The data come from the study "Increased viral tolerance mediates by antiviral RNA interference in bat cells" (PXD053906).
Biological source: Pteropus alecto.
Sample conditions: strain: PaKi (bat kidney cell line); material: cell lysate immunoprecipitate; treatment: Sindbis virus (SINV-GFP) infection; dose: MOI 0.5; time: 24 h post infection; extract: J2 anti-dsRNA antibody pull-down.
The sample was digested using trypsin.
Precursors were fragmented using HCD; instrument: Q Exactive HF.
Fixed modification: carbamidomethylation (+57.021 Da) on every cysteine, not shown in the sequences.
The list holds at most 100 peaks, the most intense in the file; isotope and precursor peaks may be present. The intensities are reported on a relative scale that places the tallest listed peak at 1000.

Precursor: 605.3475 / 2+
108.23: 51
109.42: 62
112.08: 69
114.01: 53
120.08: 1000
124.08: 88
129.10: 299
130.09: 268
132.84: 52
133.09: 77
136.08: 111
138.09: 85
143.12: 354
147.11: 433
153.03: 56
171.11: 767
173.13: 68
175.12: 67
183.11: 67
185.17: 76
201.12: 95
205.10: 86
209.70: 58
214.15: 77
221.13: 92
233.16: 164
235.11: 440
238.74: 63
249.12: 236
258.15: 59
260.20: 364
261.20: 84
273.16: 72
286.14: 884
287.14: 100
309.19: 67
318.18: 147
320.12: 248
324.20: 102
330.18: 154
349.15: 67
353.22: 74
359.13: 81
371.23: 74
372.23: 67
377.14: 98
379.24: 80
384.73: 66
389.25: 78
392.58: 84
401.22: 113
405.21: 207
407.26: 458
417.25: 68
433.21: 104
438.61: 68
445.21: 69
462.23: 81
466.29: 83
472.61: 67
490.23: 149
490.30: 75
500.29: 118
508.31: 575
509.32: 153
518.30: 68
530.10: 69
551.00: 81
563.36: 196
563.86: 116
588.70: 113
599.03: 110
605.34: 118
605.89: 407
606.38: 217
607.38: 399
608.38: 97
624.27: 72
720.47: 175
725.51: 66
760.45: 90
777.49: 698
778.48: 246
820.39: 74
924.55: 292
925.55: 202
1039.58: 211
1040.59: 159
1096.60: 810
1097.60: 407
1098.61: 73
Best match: IGDFGLVTFLK
How sure: 99%
Theoretical neutral mass: 1208.6805 Da | Error: -0.1 ppm | Intensity explained: 71% | Bond coverage: 10 of 10 | Measured neutral mass: 1208.680 Da | Order not fixed by the main ion series: none
Fragment assignments: F immonium 120.08, b3 286.14, y10 1096.60, b2 171.11, y7 777.49, y4 508.31, y3 407.26, y1 147.11, y10 isotope 1097.60, y5 607.38, y2 260.20, a2 143.12, y1-H2O 129.10, y8 924.55, y1-NH3 130.09, int. GDF 320.12, y7 isotope 778.48, int. TF 249.12, y9 1039.58, a4 405.21, y8 isotope 925.55, y6 720.47, y9 isotope 1040.59, y4 isotope 509.32, b5 490.23, int. FGL 318.18, prec 2+ 605.34, b4 433.21, b3 isotope 287.14, int. GDFG 377.14, y5 isotope 608.38, int. VT 201.12, int. TF-CO 221.13, int. FG 205.10, y2 isotope 261.20, a5 462.23, y3-H2O 389.25, y4-H2O 490.30, int. GLVT 371.23, y10 2nd isotope 1098.61, int. FGLV 417.25, int. VT-CO 173.13, int. VT-H2O 183.11, a3 258.15